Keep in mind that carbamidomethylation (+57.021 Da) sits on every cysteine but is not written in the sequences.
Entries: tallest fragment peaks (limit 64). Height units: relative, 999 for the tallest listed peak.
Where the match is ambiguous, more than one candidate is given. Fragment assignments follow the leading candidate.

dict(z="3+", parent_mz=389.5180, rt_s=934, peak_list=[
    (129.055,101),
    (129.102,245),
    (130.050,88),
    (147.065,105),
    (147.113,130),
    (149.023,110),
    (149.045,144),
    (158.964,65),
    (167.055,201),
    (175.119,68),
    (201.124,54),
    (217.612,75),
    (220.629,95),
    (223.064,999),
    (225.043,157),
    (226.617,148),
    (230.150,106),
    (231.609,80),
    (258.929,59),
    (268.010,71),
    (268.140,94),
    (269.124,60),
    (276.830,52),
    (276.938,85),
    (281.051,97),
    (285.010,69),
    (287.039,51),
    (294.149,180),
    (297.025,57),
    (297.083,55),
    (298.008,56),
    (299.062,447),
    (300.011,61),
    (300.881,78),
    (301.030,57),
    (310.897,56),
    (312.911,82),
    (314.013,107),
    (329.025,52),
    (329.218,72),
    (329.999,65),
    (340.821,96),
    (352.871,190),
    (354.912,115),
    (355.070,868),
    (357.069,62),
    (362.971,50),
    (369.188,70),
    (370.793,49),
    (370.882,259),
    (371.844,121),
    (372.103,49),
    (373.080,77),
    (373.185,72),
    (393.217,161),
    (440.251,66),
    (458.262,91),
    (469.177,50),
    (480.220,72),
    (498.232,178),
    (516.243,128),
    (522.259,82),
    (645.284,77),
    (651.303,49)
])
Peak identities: 129.10 [y1-H2O+], 147.11 [y1+], 230.15 [y2-CH4SO+], 268.14 [b2-H2O+], 269.12 [b2-NH3+], 294.15 [y2+], 329.22 [y3-CH4SO+], 393.22 [y3+], 458.26 [y4-CH4SO+], 498.23 [b4-H2O+], 516.24 [b4+], 522.26 [y4+], 645.28 [b5+], 651.30 [y5+]
Suggested sequence: ERETEEVM(ox)K
ID confidence: 90%
Alternatives: -
Elemental formula: C46H79N13O20S
Mass error: +3.1 ppm
Bonds covered: 5 of 8
Neutral mass: 1165.532 Da

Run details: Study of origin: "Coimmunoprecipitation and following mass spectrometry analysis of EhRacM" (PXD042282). Biological source: Entamoeba histolytica HM-1:IMSS. Recorded for this sample: strain: HM-1:IMSS; material: trophozoites; genotype: empty vector (pEhEx-HA mock); treatment: DSP crosslinking; medium: BIS medium; extract: anti-HA co-immunoprecipitation eluate. Cleavage enzyme: trypsin. Instrument for these spectra: Orbitrap Fusion Lumos.